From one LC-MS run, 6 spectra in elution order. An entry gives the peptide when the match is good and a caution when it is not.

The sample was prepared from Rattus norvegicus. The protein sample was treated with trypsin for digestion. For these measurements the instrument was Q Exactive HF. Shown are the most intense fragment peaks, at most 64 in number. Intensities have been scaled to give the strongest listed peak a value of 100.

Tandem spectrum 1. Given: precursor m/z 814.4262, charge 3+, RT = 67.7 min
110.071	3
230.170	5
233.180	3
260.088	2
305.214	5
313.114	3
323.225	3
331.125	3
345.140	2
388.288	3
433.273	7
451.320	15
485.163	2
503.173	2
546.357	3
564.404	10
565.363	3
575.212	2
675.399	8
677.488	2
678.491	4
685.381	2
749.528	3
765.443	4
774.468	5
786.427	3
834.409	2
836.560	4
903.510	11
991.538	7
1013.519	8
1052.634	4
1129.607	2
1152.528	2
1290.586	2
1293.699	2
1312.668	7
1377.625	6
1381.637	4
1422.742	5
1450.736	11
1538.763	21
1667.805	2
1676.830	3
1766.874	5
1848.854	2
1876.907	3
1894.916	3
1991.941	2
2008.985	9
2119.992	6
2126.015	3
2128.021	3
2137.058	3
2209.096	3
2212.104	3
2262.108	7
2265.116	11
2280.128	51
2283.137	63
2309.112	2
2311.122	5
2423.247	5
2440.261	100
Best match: (tmtpro)-QLEVEPEGLEPEAENK(tmtpro), carrying a sodium ion in place of a proton (+21.982 Da) at an undetermined site - probable
Neutral mass: 2440.257 Da
Assignments: 1538.763 y11, 451.320 y1, 903.510 b5, 1450.736 b10, 2008.985 y15, 675.399 b3, 991.538 y6, 1312.668 y9, 433.273 b1, 774.468 b4, 1422.742 a10, 305.214 whole tag, 1766.874 y13, 765.443 y4, 1876.907 b14, 1676.830 b12, 546.357 b2, 565.363 y2, 1667.805 y12, 1129.607 b7, 834.409 y12^2+

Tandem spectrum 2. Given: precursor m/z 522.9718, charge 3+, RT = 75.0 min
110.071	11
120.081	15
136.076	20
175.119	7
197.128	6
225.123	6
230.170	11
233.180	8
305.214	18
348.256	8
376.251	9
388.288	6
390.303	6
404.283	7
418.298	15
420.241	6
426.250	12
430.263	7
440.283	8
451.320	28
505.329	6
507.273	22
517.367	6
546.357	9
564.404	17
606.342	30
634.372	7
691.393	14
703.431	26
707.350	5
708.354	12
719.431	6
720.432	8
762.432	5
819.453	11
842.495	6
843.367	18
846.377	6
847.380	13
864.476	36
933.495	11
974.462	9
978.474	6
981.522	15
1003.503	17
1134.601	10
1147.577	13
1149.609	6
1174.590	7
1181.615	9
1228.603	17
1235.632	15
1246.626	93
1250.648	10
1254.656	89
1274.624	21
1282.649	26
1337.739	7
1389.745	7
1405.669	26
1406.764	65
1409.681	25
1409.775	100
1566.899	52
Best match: (tmtpro)-ILGDYDIK(tmtpro), carrying a sodium ion in place of a proton (+21.982 Da) at an undetermined site - possible
Neutral mass: 1565.894 Da
Assignments: 1566.899 precursor, 451.320 y1, 136.076 immonium Y, 305.214 whole tag, 564.404 y2, 1003.503 b6, 418.298 b1, 842.495 y4, 390.303 a1, 1149.609 y7

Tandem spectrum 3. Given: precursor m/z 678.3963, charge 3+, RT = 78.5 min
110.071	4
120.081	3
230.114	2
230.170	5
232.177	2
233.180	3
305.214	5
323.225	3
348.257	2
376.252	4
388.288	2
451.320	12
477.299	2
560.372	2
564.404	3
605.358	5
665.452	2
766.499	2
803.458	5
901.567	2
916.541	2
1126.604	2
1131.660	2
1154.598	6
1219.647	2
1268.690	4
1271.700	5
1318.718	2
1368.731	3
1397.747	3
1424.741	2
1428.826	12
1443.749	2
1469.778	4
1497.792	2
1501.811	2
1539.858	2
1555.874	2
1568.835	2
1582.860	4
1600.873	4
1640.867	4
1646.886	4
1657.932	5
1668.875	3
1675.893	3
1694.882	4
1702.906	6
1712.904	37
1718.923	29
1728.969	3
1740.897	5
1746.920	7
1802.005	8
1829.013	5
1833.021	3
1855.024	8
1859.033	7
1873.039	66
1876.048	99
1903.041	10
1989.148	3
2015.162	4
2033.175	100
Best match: (tmtpro)-ATQPSLTELTTLK(tmtpro) with a sodium ion in place of a proton (+21.982 Da) (unlocalised) - possible
Neutral mass: 2032.167 Da
Assignments: 2033.175 precursor, 1428.826 y10, 451.320 y1, 1154.598 b8, 605.358 b3, 1657.932 y12, 305.214 whole tag, 376.252 b1, 1469.778 b11, 1582.860 b12, 564.404 y2, 1368.731 b10, 348.257 a1, 1126.604 a8, 477.299 b2, 665.452 y3, 1131.660 y7, 1539.858 y11-NH3, 766.499 y4

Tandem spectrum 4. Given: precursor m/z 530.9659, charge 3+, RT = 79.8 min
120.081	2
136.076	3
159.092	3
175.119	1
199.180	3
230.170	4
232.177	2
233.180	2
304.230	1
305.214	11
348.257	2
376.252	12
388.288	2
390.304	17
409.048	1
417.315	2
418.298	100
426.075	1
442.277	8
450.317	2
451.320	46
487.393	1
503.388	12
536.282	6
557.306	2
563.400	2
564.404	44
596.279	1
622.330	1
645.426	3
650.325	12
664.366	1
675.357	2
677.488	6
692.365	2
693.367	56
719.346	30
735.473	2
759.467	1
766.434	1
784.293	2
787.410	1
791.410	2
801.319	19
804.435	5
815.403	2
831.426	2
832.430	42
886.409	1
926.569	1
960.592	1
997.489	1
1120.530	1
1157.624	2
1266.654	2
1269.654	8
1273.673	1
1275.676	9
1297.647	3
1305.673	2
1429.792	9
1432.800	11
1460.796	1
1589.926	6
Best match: (tmtpro)-AC(cam)NC(triox)LLLK(tmtpro) - probable
Error: -0.5 ppm
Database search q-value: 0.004
Neutral mass: 1589.876 Da
Assignments: 451.320 y1, 564.404 y2, 801.319 b4, 376.252 b1, 650.325 b3, 305.214 whole tag, 677.488 y3, 536.282 b2, 784.293 b4-NH3, 348.257 a1, 426.075 internal C(cam)NC(triox), 622.330 a3

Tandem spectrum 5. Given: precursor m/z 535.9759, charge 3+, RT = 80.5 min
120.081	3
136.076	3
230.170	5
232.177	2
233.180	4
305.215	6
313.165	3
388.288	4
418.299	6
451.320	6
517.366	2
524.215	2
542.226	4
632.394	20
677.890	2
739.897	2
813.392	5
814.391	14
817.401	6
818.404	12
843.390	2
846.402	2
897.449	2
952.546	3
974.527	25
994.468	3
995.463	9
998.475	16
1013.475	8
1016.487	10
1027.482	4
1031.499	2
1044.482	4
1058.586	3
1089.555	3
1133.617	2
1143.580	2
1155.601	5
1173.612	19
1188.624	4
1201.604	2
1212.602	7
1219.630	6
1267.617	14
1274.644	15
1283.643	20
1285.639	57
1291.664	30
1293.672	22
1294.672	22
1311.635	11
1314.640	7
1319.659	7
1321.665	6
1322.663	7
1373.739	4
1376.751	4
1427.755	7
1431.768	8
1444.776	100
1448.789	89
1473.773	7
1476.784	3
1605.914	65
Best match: (tmtpro)-LVDIIC(cam)DK(tmtpro) and a sodium ion in place of a proton (+21.982 Da), position not fixed by the fragments - unlikely
Neutral mass: 1604.906 Da
Assignments: 1605.914 precursor, 974.527 y5, 632.394 b3, 418.299 b1, 305.215 whole tag, 451.320 y1, 1155.601 b7, 1188.624 y7, 1089.555 y6, 517.366 b2

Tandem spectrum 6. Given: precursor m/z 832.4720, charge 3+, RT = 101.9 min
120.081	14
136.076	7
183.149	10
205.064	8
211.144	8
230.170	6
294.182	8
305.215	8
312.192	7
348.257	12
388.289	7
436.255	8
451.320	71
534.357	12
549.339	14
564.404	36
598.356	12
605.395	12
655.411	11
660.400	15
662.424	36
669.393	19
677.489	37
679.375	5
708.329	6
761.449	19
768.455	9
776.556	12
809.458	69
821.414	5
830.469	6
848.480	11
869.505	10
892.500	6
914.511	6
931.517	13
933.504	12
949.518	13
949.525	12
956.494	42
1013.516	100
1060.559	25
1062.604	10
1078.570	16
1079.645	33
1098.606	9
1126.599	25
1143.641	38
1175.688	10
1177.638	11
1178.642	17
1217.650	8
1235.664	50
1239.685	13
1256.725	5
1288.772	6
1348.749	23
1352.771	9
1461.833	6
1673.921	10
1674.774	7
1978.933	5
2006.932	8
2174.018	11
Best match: (tmtpro)-MLLM(diox)MGLLLPLTYAM(ox)K(tmtpro) - possible; alternatively (tmtpro)-MLLMM(diox)GLLLPLTYAM(ox)K(tmtpro) - possible
These differ only in where the modification sits.
Neutral mass: 2494.394 Da
Assignments for the leading candidate: 1013.516 b6, 451.320 y1, 956.494 b5, 1143.641 y7, 662.424 b3, 1079.645 y7-CH4SO, 1126.599 b7, 669.393 y3, 761.449 y11-H2O^2+, 549.339 b2, 1239.685 b8, 933.504 y5, 605.395 y3-CH4SO, 534.357 y2-CH4SO, 598.356 y2, 869.505 y5-CH4SO, 768.455 y4-CH4SO, 1098.606 a7, 1352.771 b9, 305.215 whole tag, 436.255 b1, 294.182 internal PLT-H2O, 312.192 internal PLT, 136.076 immonium Y, 1256.725 y8